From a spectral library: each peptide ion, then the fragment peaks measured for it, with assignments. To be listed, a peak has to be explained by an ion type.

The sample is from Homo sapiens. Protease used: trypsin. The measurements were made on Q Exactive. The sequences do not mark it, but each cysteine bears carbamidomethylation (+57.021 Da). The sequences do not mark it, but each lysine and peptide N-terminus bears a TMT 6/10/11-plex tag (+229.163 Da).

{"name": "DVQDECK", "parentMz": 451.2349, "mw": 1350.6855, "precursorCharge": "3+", "mz": [133.043, 217.081, 227.066, 230.170, 244.092, 245.076, 268.656, 345.196, 359.249, 376.275, 416.269, 444.264, 519.278, 536.305, 544.328, 572.323, 647.336, 665.347, 670.323, 687.349, 780.372, 788.394, 816.387], "ab": [9.9, 3.3, 6.8, 61.1, 2.1, 4.8, 2.3, 100.0, 3.0, 87.2, 38.9, 58.7, 3.4, 49.2, 7.5, 22.6, 8.1, 5.9, 8.5, 36.1, 5.4, 2.0, 2.2], "assignment": ["Imm-C(cam)", "int. DE-CO", "int. DE-H2O", "intact tag", "int. QD", "int. DE", "y2++", "b1", "y1-NH3", "y1", "a2", "b2", "y2-NH3", "y2", "a3", "b3", "y3-H2O", "y3", "b4-NH3", "b4", "y4", "a5", "b5"]}
Confidence: 99%

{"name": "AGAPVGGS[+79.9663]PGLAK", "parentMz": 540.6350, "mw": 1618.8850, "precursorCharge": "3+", "mz": [155.081, 230.169, 268.164, 273.211, 301.206, 330.233, 357.737, 358.227, 359.249, 376.274, 401.269, 429.264, 447.311, 526.317, 560.395, 597.390, 617.416, 625.384, 682.405, 714.470, 739.425, 808.447, 840.512, 897.529, 962.520], "ab": [6.5, 35.3, 2.0, 4.3, 7.5, 1.9, 1.3, 21.1, 1.2, 35.4, 24.2, 100.0, 61.9, 13.4, 19.9, 22.6, 38.9, 30.5, 19.2, 4.1, 2.8, 12.5, 1.6, 2.5, 1.3], "assignment": ["int. PG", "intact tag", "int. APV", "a1", "b1", "a2", "y5++", "b2", "y1-NH3", "y1", "a3", "b3", "y2", "b4", "y3", "a5", "y4", "b5", "b6", "y5", "b7", "b8-H3PO4", "y7-H3PO4", "y8-H3PO4", "b10-H3PO4"]}
Confidence: 99%

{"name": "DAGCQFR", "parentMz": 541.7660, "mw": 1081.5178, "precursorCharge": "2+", "mz": [112.087, 120.081, 133.043, 158.092, 175.119, 230.170, 289.095, 345.196, 388.238, 416.234, 473.255, 605.289, 633.285, 738.333, 761.343], "ab": [11.4, 27.4, 13.5, 28.7, 57.9, 100.0, 9.3, 16.3, 8.2, 13.1, 24.1, 13.4, 14.9, 37.6, 7.3], "assignment": ["Imm-R-NH3", "Imm-F", "Imm-C(cam)", "y1-NH3", "y1", "intact tag", "int. AGC", "b1", "a2", "b2", "b3", "a4", "b4", "y6", "b5"]}
Confidence: 99%

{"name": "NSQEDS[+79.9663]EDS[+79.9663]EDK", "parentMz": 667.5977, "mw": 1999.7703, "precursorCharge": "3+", "mz": [230.170, 344.213, 376.275, 403.249, 431.245, 491.301, 531.310, 559.303, 602.333, 660.350, 688.345, 803.370, 804.392], "ab": [100.0, 22.8, 88.5, 10.5, 26.8, 45.4, 14.5, 36.4, 10.7, 14.0, 28.1, 12.4, 19.0], "assignment": ["intact tag", "b1", "y1", "a2", "b2", "y2", "a3", "b3", "y3-H2O", "a4", "b4", "b5", "y5-H3PO4"]}
Confidence: 99%

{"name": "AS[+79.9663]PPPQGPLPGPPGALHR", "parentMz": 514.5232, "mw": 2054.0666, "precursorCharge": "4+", "mz": [110.071, 155.081, 158.092, 175.119, 183.149, 198.123, 211.143, 226.118, 230.170, 251.150, 273.212, 283.140, 295.151, 301.207, 312.177, 323.171, 325.690, 370.228, 374.216, 380.192, 425.262, 451.254, 467.281, 468.206, 476.262, 477.244, 496.298, 553.320, 564.334, 565.259, 633.346, 650.372, 662.310, 730.399, 747.425, 789.444, 804.446, 846.465, 901.499, 944.440], "ab": [16.8, 53.8, 5.0, 29.3, 20.7, 4.7, 4.6, 17.4, 45.6, 4.4, 11.8, 9.0, 8.1, 13.4, 10.2, 6.3, 13.8, 70.7, 24.6, 6.3, 4.1, 5.3, 48.1, 23.8, 6.5, 8.9, 5.1, 25.8, 10.2, 9.0, 7.7, 100.0, 7.5, 4.2, 14.9, 10.9, 31.3, 13.8, 43.0, 7.9], "assignment": ["Imm-H", "int. GP", "y1-NH3", "y1", "int. PL-CO", "int. PQ-CO", "int. PL", "int. PQ", "intact tag", "int. LH", "a1", "int. PQG", "y2-NH3", "b1", "y2", "int. PPQ", "y6++", "b2-H3PO4", "y7++", "int. PPQG", "y3", "y9++", "b3-H3PO4", "b2", "int. PGALH", "int. PPPQG", "y4", "y5", "b4-H3PO4", "b3", "y6-NH3", "y6", "b4", "y7-NH3", "y7", "b6-H3PO4", "y8", "b7-H3PO4", "y9", "b7"]}
Confidence: 99%